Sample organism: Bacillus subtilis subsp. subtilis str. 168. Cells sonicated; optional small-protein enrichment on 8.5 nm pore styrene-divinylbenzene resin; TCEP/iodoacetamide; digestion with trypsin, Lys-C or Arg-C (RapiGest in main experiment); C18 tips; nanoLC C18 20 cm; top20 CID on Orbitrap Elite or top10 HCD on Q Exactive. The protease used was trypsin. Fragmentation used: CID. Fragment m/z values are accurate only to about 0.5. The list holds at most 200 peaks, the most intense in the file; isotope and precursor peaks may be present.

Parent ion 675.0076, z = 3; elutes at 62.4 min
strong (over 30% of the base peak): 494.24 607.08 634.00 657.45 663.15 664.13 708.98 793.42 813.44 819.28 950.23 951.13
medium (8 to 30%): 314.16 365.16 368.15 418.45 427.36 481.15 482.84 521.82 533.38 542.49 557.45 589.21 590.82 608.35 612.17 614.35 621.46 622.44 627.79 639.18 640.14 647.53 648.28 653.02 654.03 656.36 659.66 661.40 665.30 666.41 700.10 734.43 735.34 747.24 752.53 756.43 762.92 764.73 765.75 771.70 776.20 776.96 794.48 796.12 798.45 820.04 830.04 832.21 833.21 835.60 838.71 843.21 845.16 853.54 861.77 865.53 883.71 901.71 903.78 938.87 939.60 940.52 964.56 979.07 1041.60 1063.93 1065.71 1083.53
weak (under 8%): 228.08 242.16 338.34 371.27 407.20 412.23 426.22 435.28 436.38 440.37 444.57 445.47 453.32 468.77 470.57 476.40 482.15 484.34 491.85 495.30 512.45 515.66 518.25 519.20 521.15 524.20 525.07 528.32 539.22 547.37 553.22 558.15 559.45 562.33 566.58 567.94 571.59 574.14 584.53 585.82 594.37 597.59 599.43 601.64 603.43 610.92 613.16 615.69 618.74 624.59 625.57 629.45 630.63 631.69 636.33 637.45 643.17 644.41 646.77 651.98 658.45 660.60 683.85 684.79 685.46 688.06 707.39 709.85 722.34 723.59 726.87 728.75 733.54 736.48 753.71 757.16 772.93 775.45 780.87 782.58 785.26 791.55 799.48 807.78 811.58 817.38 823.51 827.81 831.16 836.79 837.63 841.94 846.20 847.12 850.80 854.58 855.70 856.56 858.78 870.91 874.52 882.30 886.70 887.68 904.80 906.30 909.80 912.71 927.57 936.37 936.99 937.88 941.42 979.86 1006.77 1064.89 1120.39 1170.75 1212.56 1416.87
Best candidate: [Delta:H(2)C(2)]-VNQIGTLTETFDAIEM[Oxidation]AK
Chance of being right: 75%
Precursor neutral mass: 2022.001 Da
Annotated peaks: 793.42 y_7 | 494.24 y_4 | 708.98 b_13²⁺ | 940.52 y_8 | 533.38 b_10-H2O²⁺ | 734.43 b_7-H2O or y_13-H2O²⁺ | 365.16 y_3 | 765.75 b_14²⁺ | 542.49 b_10²⁺ | 903.78 b_16²⁺ | 794.48 y_7 13C | 830.04 b_15²⁺ | 482.84 b_9-H2O²⁺ | 1041.60 y_9 | 368.15 b_3 | 938.87 b_17²⁺ | 853.54 b_8 | 756.43 b_14-H2O²⁺ | 752.53 b_7 | 964.56 b_9-H2O | 1083.53 b_10 | 941.42 y_8 13C | 495.30 y_4 13C | 854.58 b_8 13C | 753.71 b_7 13C